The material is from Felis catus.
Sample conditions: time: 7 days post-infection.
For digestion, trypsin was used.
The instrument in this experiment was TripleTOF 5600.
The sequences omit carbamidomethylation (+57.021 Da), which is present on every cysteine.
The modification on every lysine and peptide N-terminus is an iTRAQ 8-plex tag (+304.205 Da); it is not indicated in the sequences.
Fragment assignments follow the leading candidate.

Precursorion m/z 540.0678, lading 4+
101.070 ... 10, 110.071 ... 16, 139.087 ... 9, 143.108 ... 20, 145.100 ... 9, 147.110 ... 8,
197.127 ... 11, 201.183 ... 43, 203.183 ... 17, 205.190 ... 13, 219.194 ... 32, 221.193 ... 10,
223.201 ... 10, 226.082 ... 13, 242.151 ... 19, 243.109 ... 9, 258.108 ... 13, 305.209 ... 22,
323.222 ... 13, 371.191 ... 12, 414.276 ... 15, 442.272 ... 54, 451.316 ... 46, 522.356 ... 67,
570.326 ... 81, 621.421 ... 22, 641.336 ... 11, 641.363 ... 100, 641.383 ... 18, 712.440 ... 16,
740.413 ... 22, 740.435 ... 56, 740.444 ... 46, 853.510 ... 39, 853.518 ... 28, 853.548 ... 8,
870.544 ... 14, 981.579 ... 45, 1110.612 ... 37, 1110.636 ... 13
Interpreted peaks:
y1 +K: 451.316
y2 +A: 522.356
y3 +V: 621.421
b1 +H: 442.272
b2 +Q: 570.326
b3 +A: 641.363
b4 +V: 740.435
b5 +L: 853.518
b6 +Q: 981.579
b7 +E: 1110.612
a1: 414.276
a4: 712.440
LQ internal: 242.151
QN internal: 243.109
QE internal: 258.108
LQE internal: 371.191
immonium Q: 101.070
immonium H: 110.071
cleaved tag: 305.209
Match: HQAVLQEIQNAVAK - very high, 99%
PTMs: only the fixed ones
Formula: C81[13C]14H161N27[15N]2O27
Precursor mass error: -4.9 ppm
Explained intensity: 64%
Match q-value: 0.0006
Source protein: ABC-type antigen peptide transporter (TAP2, A0ABI8AHP7)
Taxon: Felis catus
Precursor neutral mass: 2156.242 Da
Order not shown by the fragments: I8-A11